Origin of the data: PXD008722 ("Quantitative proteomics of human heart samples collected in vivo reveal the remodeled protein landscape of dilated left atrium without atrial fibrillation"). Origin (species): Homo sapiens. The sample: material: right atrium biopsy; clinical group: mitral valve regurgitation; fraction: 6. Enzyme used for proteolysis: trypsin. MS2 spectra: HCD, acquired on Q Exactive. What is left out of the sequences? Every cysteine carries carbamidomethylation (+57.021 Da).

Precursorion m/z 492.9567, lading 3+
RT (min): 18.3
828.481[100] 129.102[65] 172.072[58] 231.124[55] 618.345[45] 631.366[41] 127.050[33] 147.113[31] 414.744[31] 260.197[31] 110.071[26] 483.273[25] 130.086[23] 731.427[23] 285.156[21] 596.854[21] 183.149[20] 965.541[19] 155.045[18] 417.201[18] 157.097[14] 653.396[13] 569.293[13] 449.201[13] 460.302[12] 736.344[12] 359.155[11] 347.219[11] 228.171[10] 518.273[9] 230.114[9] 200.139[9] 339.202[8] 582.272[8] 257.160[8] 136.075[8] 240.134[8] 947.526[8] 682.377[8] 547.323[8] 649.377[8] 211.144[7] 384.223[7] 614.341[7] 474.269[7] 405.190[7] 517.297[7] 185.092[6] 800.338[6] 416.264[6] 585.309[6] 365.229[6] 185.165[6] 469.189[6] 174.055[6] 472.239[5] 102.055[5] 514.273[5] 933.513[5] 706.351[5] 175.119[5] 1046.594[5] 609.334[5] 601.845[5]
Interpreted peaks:
- 147.113: y1 +K
- 260.197: y2 +L
- 517.297: y4 +QE
- 618.345: y5 +T
- 731.427: y6 +L
- 828.481: y7 +P
- 414.744: y7²⁺
- 965.541: y8 +H
- 483.273: y8²⁺
- 547.323: y9²⁺ +K
- 596.854: y10²⁺ +V
- 653.396: y11²⁺ +I
- 172.072: b2 +GN
- 285.156: b3 +I
- 384.223: b4 +V
- 649.377: b6 +KH
- 609.334: b11²⁺
- 129.102: y1-H2O
- 130.086: y1-NH3
- 947.526: y8-H2O
- 474.269: y8-H2O²⁺
- 155.045: b2-NH3
- 631.366: b6-H2O
- 257.160: a3
- 183.149: internal-PL-CO
- 211.144: internal-PL
- 228.171: internal-VK
- 230.114: internal-TQ
- 359.155: internal-TQE
- 365.229: internal-VKH
- 472.239: internal-LTQE
- 569.293: internal-PLTQE
- 682.377: internal-PLTQEL
- 102.055: immonium E
- 110.071: immonium H
Candidate: GNIVKHPLTQELK, 0.99
Formula: C66H113N19O19
Calculated monoisotopic mass: 1475.8460 Da
Cleavages seen: 10 of 12
Source protein: Small ribosomal subunit protein bS6m (MRPS6, P82932)
Position in protein: 91-103
Stretches of unproven order: G1-N2, Q10-E11